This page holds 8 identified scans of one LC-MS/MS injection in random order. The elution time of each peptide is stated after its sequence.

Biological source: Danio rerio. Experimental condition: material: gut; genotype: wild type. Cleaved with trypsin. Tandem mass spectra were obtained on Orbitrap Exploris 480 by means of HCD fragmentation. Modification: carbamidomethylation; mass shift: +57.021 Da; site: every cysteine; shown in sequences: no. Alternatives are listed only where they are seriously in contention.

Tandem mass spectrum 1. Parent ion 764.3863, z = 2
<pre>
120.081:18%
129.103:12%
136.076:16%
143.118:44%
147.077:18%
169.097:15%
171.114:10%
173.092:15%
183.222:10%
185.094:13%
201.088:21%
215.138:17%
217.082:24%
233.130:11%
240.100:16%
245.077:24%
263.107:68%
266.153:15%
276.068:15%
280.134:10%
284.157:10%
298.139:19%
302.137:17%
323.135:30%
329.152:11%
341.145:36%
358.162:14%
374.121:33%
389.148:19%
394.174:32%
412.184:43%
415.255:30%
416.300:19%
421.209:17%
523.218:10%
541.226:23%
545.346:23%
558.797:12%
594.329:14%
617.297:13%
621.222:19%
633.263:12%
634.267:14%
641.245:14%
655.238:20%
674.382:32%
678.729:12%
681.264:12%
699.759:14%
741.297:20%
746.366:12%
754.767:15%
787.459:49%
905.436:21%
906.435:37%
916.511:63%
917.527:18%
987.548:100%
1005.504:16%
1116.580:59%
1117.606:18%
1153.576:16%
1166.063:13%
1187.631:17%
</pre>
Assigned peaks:
- 129.103: y1-H2O
- 173.092: internal-TA
- 201.088: internal-AE
- 240.100: b2
- 302.137: internal-TAE
- 323.135: b3-H2O
- 341.145: b3
- 394.174: b4-H2O
- 412.184: b4
- 416.300: y3
- 523.218: b5-H2O
- 541.226: b5
- 545.346: y4
- 558.797: y9^2
- 674.382: y5
- 741.297: b7
- 787.459: y6
- 916.511: y7
- 987.548: y8
- 1116.580: y9
- 1187.631: y10
Ranked matches:
- (-17.03)-QQTAEAELEELRK (confidence 0.99)
RT (min): 78.4

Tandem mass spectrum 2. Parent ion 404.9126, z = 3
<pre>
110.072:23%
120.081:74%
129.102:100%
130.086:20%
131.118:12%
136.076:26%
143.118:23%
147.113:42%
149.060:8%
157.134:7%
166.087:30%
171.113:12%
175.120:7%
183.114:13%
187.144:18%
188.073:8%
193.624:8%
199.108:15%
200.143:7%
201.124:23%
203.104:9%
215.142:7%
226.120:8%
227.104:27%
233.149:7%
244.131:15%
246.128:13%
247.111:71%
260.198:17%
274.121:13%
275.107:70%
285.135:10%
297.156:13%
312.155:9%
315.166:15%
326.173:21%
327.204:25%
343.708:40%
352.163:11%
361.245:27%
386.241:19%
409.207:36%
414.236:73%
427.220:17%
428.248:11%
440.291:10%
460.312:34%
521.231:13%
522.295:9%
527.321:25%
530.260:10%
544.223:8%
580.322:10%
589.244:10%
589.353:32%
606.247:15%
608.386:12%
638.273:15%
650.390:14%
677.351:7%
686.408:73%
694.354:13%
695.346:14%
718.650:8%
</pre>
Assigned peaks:
- 129.102: y1-H2O
- 130.086: y1-NH3
- 147.113: y1
- 199.108: b4-NH3^2
- 226.120: b2-H2O
- 227.104: b2-NH3
- 244.131: b2
- 260.198: y2
- 297.156: b3-H2O
- 315.166: b3
- 326.173: internal-PEV
- 343.708: y6^2
- 361.245: y3
- 386.241: a4
- 414.236: b4
- 427.220: internal-PEVT
- 460.312: y4
- 527.321: b5
- 589.353: y5
- 686.408: y6
Ranked matches:
- DKAVLPEVTIK (confidence 0.99)
RT (min): 61.7

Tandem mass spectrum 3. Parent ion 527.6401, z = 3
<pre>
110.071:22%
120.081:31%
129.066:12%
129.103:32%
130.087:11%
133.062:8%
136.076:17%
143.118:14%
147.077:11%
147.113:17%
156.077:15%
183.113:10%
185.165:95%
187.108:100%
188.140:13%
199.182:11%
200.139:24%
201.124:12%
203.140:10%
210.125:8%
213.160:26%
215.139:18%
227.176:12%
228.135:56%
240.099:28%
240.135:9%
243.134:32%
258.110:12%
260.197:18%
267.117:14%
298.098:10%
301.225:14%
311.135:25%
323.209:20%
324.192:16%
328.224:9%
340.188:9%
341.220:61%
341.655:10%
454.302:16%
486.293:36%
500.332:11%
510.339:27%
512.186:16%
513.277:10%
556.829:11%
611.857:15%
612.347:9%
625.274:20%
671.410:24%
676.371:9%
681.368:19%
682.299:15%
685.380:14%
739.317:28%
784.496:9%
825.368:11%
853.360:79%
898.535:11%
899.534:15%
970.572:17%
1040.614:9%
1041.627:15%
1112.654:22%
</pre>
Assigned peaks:
- 129.103: y1-H2O
- 130.087: y1-NH3
- 147.113: y1
- 185.165: a2
- 213.160: b2
- 260.197: y2
- 324.192: b3-H2O
- 340.188: internal-PEL
- 486.293: y4
- 671.410: y6
- 676.371: y13-NH3^2
- 784.496: y7
- 898.535: y8
- 1040.614: y10
Ranked matches:
- VIEQAAANLGKPELK (confidence 0.99)
RT (min): 47.6

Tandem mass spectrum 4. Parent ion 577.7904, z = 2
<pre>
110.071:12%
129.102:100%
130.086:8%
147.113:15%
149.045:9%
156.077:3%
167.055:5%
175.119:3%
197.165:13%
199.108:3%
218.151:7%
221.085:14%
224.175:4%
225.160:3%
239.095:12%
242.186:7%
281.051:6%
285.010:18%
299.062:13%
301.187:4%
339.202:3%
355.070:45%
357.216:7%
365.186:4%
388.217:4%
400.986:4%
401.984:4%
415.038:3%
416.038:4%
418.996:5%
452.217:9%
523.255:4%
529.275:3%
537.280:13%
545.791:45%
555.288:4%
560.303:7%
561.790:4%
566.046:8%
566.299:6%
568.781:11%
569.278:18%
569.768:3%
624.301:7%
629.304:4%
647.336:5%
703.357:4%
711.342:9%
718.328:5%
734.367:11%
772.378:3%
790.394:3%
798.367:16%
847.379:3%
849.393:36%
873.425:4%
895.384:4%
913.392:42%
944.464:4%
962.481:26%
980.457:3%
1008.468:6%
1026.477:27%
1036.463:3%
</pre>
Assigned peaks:
- 129.102: y1-H2O
- 130.086: y1-NH3
- 147.113: y1
- 218.151: y2
- 224.175: b2-H2O
- 225.160: b2-NH3
- 242.186: b2
- 301.187: y3-CH4SO
- 339.202: b3-H2O
- 357.216: b3
- 365.186: y3
- 388.217: y4-CH4SO
- 452.217: y4
- 523.255: y5
- 545.791: p-CH4SO^2
- 560.303: y6-CH4SO
- 568.781: p-H2O^2
- 569.278: p-NH3^2
- 624.301: y6
- 647.336: y7-CH4SO
- 703.357: b7
- 711.342: y7
- 734.367: y8-CH4SO
- 772.378: b8-H2O
- 790.394: b8
- 798.367: y8
- 849.393: y9-CH4SO
- 895.384: y9-H2O
- 913.392: y9
- 944.464: b10-CH4SO
- 962.481: y10-CH4SO
- 1008.468: b10
- 1026.477: y10
Ranked matches:
- KLDSSTASM(+15.99)AK (confidence 0.99)
RT (min): 21.9

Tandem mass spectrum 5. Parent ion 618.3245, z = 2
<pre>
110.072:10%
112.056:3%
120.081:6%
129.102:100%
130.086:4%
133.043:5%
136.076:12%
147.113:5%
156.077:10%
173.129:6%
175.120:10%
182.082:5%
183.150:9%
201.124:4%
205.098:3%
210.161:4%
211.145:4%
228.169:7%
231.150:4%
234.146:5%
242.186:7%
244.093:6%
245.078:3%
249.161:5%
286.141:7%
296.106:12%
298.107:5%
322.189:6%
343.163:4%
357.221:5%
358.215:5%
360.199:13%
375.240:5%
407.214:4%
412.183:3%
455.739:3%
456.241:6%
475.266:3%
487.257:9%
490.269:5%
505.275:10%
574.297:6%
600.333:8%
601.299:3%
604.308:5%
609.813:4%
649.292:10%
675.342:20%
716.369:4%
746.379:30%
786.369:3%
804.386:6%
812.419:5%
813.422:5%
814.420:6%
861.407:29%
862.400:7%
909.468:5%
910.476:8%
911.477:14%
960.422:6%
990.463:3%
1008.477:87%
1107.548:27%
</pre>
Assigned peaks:
- 120.081: imm F
- 173.129: internal-TV-CO
- 175.120: y1
- 201.124: internal-TV
- 210.161: b2-H2O
- 211.145: b2-NH3
- 228.169: b2
- 358.215: b3-NH3
- 360.199: y3
- 375.240: b3
- 490.269: b4
- 574.297: y5
- 609.813: p-NH3^2
- 675.342: y6
- 746.379: y7
- 861.407: y8
- 990.463: y9-H2O
- 1008.477: y9
- 1107.548: y10
Ranked matches:
- KVFDATVDNAR (confidence 0.99)
RT (min): 30.3

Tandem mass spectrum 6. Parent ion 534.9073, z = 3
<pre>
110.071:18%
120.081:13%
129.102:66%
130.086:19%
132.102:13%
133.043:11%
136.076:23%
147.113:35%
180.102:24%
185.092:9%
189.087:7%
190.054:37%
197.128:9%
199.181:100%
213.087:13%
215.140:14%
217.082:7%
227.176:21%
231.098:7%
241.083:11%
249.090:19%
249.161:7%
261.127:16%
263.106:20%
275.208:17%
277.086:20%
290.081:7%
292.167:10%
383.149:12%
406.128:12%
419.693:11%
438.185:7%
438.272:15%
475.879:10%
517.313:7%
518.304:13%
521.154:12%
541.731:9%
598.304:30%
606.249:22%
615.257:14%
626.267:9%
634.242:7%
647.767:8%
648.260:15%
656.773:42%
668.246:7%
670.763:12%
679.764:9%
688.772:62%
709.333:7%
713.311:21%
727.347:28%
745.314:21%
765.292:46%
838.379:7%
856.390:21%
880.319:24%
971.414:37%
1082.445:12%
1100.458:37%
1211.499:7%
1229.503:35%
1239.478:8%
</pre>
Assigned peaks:
- 129.102: y1-H2O
- 130.086: y1-NH3
- 133.043: imm C(cam)
- 136.076: imm Y
- 147.113: y1
- 199.181: a2
- 227.176: b2
- 249.090: internal-M(+15.99)E-CO
- 261.127: internal-LM(+15.99)
- 275.208: y2
- 277.086: internal-M(+15.99)E
- 290.081: internal-EC
- 292.167: internal-YK
- 406.128: internal-M(+15.99)EE
- 419.693: y6-H2O^2
- 438.272: y3
- 521.154: internal-M(+15.99)EED
- 541.731: y8-H2O^2
- 598.304: y4
- 606.249: y9-H2O^2
- 615.257: y9^2
- 656.773: y10-CH4SO^2
- 679.764: y10-H2O^2
- 688.772: y10^2
- 709.333: y5-H2O
- 713.311: y11-CH4SO^2
- 727.347: y5
- 745.314: y11^2
- 838.379: y6-H2O
- 856.390: y6
- 971.414: y7
- 1082.445: y8-H2O
- 1100.458: y8
- 1211.499: y9-H2O
- 1229.503: y9
Ranked matches:
- LLM(+15.99)EEDEECYKK (confidence 0.99)
RT (min): 29.7

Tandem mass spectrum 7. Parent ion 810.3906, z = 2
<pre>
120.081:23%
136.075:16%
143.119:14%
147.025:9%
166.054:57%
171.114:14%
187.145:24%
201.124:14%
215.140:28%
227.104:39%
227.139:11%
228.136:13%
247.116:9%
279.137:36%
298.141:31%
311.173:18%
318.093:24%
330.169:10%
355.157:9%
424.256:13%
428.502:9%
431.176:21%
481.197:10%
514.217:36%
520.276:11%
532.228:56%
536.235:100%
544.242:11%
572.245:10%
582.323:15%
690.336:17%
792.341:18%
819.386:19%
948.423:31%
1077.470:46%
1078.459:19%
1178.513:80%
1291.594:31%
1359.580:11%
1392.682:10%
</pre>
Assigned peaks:
- 143.119: a2
- 171.114: b2
- 228.136: b3
- 311.173: b4-H2O
- 424.256: b5-H2O
- 690.336: y5
- 819.386: y6
- 948.423: y7
- 1077.470: y8
- 1178.513: y9
- 1291.594: y10
Ranked matches:
- GLGTLTEEENQLCR (confidence 0.99)
RT (min): 73.7

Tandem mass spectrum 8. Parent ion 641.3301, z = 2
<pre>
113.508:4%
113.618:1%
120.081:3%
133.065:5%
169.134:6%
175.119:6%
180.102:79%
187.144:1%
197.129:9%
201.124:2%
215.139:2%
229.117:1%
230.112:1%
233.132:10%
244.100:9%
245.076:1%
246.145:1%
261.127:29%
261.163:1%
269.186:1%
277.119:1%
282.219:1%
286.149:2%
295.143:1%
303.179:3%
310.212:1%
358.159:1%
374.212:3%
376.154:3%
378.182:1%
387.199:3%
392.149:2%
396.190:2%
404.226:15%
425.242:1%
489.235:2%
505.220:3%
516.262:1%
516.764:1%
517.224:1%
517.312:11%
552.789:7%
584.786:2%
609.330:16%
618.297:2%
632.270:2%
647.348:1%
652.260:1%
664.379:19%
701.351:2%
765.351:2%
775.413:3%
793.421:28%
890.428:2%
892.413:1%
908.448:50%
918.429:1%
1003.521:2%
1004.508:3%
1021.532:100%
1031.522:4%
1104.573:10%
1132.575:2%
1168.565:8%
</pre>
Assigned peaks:
- 120.081: imm F
- 175.119: y1
- 187.144: internal-IT-CO
- 197.129: b2-CH4SO
- 201.124: internal-LD-CO
- 215.139: internal-IT
- 229.117: internal-LD
- 230.112: internal-TQ
- 233.132: a2
- 245.076: internal-DE
- 261.127: b2
- 277.119: internal-EF
- 286.149: y2-NH3
- 303.179: y2
- 310.212: b3-CH4SO
- 358.159: internal-LDE
- 374.212: b3
- 376.154: internal-M(+15.99)LD
- 387.199: y3-NH3
- 392.149: internal-DEF
- 404.226: y3
- 425.242: b4-CH4SO
- 489.235: b4
- 517.312: y4
- 552.789: y9-CH4SO^2
- 584.786: y9^2
- 609.330: p-CH4SO^2
- 647.348: y5-NH3
- 664.379: y5
- 701.351: b6-CH4SO
- 765.351: b6
- 775.413: y6-H2O
- 793.421: y6
- 908.448: y7
- 1003.521: y8-H2O
- 1004.508: y8-NH3
- 1021.532: y8
- 1104.573: y9-CH4SO
- 1168.565: y9
Ranked matches:
- IM(+15.99)LDEFITQR (confidence 0.99)
RT (min): 100.9